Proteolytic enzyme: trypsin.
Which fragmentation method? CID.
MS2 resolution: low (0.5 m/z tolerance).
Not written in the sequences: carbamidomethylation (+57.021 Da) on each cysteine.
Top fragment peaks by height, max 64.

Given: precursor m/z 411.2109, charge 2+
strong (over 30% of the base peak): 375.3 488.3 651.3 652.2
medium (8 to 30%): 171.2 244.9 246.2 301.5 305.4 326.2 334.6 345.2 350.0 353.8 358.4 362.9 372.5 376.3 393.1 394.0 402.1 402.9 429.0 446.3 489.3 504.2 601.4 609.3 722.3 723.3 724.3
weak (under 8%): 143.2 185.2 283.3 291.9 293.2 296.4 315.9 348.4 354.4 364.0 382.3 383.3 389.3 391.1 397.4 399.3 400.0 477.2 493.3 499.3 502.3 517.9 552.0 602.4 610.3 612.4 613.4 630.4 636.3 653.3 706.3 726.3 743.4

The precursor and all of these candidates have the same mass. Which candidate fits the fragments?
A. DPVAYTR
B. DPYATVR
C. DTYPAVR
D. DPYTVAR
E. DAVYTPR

D, i.e. DPYTVAR. The counts of b and y ions that match are 5 for A, 7 for B, 4 for C, 9 for D and 2 for E.

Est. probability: 98%
Assigned peaks: 185.2 = a2; 246.2 = y2; 305.4 = y5^2; 345.2 = y3; 353.8 = y6^2; 402.1 = prec-18^2; 446.3 = y4; 477.2 = b4; 609.3 = y5; 610.3 = y5 13C